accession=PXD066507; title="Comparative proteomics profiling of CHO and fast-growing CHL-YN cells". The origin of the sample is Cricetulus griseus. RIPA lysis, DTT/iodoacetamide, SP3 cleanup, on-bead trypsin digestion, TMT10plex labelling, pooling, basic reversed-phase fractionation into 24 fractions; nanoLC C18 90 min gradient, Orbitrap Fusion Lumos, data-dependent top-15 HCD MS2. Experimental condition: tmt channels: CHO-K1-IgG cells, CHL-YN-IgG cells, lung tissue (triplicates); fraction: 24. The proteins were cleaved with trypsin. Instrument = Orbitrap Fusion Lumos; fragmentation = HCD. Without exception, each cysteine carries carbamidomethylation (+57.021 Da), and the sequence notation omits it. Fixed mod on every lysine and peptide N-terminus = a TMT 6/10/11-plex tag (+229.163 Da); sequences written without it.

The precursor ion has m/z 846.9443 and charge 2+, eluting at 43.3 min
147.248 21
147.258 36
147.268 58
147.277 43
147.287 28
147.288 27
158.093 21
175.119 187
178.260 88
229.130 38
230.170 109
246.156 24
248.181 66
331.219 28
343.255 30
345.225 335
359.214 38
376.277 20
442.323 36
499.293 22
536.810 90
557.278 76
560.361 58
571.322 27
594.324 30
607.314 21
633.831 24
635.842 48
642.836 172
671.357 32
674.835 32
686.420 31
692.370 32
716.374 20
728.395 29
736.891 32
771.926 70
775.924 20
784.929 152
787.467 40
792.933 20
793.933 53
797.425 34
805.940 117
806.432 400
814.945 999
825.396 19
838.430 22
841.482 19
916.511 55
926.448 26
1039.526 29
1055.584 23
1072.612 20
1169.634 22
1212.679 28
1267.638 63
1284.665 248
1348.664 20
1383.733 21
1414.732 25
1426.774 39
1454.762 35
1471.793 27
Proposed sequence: EM(ox)DRETLIDVAR
Estimated probability: 0.99
Next best: nothing close
Elemental formula: C67[13C]4H122N19[15N]O25S | Mass error: +1.5 ppm | Explained intensity: 55% | Cleavages seen: 9 of 11 | Residues the ladder does not order: L7-D9
Explained peaks:
147.248 21 none
147.258 36 none
147.268 58 none
147.277 43 none
147.287 28 none
147.288 27 none
158.093 21 y1-NH3
175.119 187 y1
178.260 88 none
229.130 38 y2-NH3
230.170 109 tag ion
246.156 24 y2
248.181 66 none
331.219 28 a1
343.255 30 none
345.225 335 y3
359.214 38 b1
376.277 20 none
442.323 36 none
499.293 22 none
536.810 90 y9 2+
557.278 76 b3-CH4SO
560.361 58 none
571.322 27 none
594.324 30 y10 2+
607.314 21 none
633.831 24 none
635.842 48 none
642.836 172 none
671.357 32 none
674.835 32 b9 2+
686.420 31 y6
692.370 32 none
716.374 20 none
728.395 29 none
736.891 32 none
771.926 70 none
775.924 20 none
784.929 152 none
787.467 40 y7
792.933 20 none
793.933 53 none
797.425 34 none
805.940 117 none
806.432 400 none
814.945 999 precursor-CH4SO 2+
825.396 19 none
838.430 22 precursor-NH3 2+
841.482 19 none
916.511 55 y8
926.448 26 none
1039.526 29 none
1055.584 23 y9-NH3
1072.612 20 y9
1169.634 22 y10-H2O
1212.679 28 none
1267.638 63 none
1284.665 248 b9-CH4SO
1348.664 20 b9
1383.733 21 b10-CH4SO
1414.732 25 none
1426.774 39 none
1454.762 35 b11-CH4SO
1471.793 27 none